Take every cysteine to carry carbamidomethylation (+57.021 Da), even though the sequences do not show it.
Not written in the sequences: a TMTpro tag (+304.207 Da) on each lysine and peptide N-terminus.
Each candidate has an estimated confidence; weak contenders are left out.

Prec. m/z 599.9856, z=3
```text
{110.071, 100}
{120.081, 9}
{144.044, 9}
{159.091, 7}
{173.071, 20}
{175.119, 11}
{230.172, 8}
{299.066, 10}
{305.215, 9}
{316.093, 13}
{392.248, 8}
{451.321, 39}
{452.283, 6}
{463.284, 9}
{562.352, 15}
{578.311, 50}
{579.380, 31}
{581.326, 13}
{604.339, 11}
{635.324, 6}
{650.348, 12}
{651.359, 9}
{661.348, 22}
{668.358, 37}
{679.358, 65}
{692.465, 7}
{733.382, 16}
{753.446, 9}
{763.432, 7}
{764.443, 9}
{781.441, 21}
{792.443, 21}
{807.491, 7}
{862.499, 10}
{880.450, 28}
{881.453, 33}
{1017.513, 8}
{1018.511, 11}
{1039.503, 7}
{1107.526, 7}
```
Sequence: FESIHFELTQSR
Certainty: firm, 99%
Modified residues: only the fixed ones
Elemental formula: C75[13C]7H125N19[15N]2O24
Theoretical neutral mass: 1796.9382 Da
Precursor error: -1.8 ppm
Share of listed intensity explained: 41%
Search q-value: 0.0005
Protein: Coiled-coil domain-containing protein 18 (CCDC18, Q5T9S5)
Species: Homo sapiens
Peaks accounted for:
175.119  y1
604.339  y5
733.382  y6
880.450  y7
1017.513  y8
452.283  b1
581.326  b2
668.358  b3
781.441  b4
650.348  b3-H2O
763.432  b4-H2O
753.446  a4
110.071  imm. H
120.081  imm. F
305.215  tag ion

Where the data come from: Derived from Homo sapiens. Sample conditions: material: cells. Enzyme: trypsin. Fragment ions were generated by HCD.